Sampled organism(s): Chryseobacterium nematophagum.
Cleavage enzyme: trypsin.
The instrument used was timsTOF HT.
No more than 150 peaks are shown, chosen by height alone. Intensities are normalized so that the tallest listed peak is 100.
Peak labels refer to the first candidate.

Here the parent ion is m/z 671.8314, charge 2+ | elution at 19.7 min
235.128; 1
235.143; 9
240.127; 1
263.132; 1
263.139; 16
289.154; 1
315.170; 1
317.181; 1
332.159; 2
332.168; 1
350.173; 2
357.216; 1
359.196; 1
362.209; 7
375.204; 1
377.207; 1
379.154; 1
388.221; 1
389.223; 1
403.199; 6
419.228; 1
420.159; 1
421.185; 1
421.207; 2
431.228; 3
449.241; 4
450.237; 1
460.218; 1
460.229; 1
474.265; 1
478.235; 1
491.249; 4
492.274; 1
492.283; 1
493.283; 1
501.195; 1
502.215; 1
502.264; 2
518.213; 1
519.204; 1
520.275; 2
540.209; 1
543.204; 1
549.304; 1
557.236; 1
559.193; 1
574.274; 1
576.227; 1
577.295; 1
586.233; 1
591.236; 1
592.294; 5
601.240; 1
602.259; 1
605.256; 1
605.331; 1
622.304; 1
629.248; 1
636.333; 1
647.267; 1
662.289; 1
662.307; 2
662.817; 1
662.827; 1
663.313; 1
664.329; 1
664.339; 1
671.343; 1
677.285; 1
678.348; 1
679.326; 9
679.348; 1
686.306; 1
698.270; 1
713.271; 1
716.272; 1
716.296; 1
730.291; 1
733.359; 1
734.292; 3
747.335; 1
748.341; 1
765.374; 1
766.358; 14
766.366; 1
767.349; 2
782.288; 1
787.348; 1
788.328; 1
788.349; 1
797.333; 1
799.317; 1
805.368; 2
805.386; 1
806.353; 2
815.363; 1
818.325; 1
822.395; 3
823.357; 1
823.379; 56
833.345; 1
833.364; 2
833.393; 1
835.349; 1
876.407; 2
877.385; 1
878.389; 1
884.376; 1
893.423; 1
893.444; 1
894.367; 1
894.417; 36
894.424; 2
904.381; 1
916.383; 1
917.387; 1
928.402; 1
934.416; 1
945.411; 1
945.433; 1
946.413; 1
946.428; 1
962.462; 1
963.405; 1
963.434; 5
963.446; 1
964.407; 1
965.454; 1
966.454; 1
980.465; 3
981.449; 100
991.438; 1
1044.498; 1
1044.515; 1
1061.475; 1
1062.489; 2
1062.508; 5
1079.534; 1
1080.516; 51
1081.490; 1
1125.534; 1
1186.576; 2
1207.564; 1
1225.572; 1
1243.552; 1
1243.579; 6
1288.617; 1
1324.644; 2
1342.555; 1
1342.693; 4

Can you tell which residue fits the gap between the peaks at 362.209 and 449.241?
Here the gap is 87.032, a match for serine (S) with its residue mass of 87.032.

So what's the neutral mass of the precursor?
The value is 1341.648 Da, the product of (m/z − 1.00728) and 2.

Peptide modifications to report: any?
Yes, modified as follows: deamidation on Q11.

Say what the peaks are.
[(377.207, "y3"), (491.249, "y4"), (592.294, "y5"), (679.326, "y6"), (766.358, "y7"), (823.379, "y8"), (894.417, "y9"), (981.449, "y10"), (1080.516, "y11"), (1243.579, "y12"), (263.139, "b2"), (362.209, "b3"), (449.241, "b4"), (520.275, "b5"), (577.295, "b6"), (664.329, "b7"), (966.454, "b10"), (359.196, "y3-H2O"), (805.368, "y8-H2O"), (806.353, "y8-NH3"), (876.407, "y9-H2O"), (877.385, "y9-NH3"), (963.434, "y10-H2O"), (1062.508, "y11-H2O"), (1225.572, "y12-H2O"), (431.228, "b4-H2O"), (502.264, "b5-H2O"), (733.359, "b8-H2O"), (235.143, "a2"), (492.283, "a5"), (549.304, "a6"), (636.333, "a7"), (662.827, "precursor-H2O++"), (332.159, "internal YVS-H2O"), (350.173, "internal YVS"), (421.207, "internal YVSA"), (878.389, "y9-NH3 iso1")]

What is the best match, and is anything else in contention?
VYVSAGSSTNQ[Deamidated]TK (0.85); alternatively VYVSAGSSTN[Deamidated]QTK (0.10)
Too few site-determining ions to place the modification firmly.

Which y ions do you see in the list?
y3, y4, y5, y6, y7, y8, y9, y10, y11 and y12.

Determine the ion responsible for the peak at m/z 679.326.
What appears at m/z 679.326 is y6, namely the last 6 residues (STNQTK), charge 1+.

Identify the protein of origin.
Uncharacterized protein (D1632_05015, A0A3M7LFK6), residues 460 to 472.